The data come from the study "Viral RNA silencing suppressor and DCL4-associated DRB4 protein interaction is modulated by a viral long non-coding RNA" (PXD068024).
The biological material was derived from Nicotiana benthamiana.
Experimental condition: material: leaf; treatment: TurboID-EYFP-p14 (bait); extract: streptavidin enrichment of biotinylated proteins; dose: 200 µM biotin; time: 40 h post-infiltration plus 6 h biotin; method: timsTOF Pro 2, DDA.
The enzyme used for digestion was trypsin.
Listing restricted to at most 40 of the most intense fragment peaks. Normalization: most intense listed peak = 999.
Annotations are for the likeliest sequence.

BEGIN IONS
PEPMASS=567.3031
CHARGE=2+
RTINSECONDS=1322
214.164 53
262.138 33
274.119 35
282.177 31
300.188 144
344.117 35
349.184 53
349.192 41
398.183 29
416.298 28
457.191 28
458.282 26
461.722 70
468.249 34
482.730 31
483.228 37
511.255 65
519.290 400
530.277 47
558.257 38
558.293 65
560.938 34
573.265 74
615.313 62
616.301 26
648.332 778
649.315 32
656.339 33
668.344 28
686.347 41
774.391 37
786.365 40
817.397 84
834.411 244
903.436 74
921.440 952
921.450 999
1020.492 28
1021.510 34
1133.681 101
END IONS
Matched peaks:
274.119: internal SW
282.177: b3-H2O
300.188: b3
349.184: y3
519.290: y5
558.293: p-H2O^2
615.313: b5
648.332: y6
668.344: b6-H2O
686.347: b6
817.397: y7-NH3
834.411: y7
903.436: y8-H2O
921.440: y8
1020.492: y9
Peptide call: LVSWEAVSSR - 0.99
PTMs: none; Theoretical neutral mass: 1132.5877 Da; Mass error: +3.5 ppm; Share of listed intensity explained: 60%; Bonds covered: 7 of 9; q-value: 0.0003; Residues whose order the peaks leave open: S8-R10